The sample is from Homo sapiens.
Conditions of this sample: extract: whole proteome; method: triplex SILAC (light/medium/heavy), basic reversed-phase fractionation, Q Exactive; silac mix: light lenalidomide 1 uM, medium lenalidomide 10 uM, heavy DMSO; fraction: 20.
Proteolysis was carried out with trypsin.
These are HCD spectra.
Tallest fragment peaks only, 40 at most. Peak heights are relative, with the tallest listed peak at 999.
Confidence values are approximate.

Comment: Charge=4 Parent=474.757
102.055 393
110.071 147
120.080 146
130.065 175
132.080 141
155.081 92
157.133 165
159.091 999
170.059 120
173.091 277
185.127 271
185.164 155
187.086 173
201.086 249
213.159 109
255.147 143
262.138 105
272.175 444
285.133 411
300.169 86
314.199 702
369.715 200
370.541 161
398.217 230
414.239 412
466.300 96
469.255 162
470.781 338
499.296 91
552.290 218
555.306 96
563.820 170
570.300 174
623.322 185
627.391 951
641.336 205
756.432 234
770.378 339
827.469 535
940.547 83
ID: FHLATAEWIAEPVRQK - confident, 99%
Calculated mass: 1895.0054 Da
Bond coverage: 10 of 15
Species: Homo sapiens
Fragment annotation:
627.391  y5
314.199  y5++
756.432  y6
827.469  y7
414.239  y7++
940.547  y8
470.781  y8++
563.820  y9++
285.133  b2
398.217  b3
469.255  b4
570.300  b5
641.336  b6
770.378  b7
369.715  y6-H2O++
555.306  y9-NH3++
552.290  b5-H2O
623.322  b6-H2O
155.081  int AT-H2O
157.133  int LA-CO
173.091  int AT
185.127  int LA
201.086  int AE
272.175  int WI-CO
300.169  int WI
102.055  E immonium
110.071  H immonium
120.080  F immonium
159.091  W immonium